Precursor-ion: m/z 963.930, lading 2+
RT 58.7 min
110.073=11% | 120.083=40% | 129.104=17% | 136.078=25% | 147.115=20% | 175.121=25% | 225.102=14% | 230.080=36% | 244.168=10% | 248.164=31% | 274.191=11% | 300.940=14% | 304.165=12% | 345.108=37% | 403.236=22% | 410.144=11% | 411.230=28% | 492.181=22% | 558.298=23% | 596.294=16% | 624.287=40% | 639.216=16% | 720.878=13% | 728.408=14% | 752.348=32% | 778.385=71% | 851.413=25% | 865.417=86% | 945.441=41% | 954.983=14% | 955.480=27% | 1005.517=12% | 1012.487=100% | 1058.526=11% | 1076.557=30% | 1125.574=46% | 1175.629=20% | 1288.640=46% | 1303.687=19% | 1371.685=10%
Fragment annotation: 175.121 (y1), 304.165 (y2), 403.236 (y3), 778.385 (y6), 865.417 (y7), 1012.487 (y8), 1125.574 (y9), 1288.640 (y10), 230.080 (b2), 345.108 (b3), 492.181 (b4), 639.216 (b5), 1371.685 (y11-CH4SO), 410.144 (int. DFM(ox)), 120.083 (F immonium), 136.078 (Y immonium)
Proposed peptides:
#1 NDDFM(ox)YLFSPYDVER (0.98)
Mods: oxidation on M5; Calculated mass: 1925.8142 Da; Bonds covered: 11 of 14; Neutral mass: 1925.845 Da; Stretches of unproven order: N1-D2, P10-D12

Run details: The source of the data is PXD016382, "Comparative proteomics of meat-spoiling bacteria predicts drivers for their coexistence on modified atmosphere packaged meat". Recorded for this sample: material: bacterial cells; medium: meat simulation medium; time: exponential growth phase. The digest was prepared with trypsin. Mass spectrometer: Q Exactive HF-X. Fragmentation method: HCD.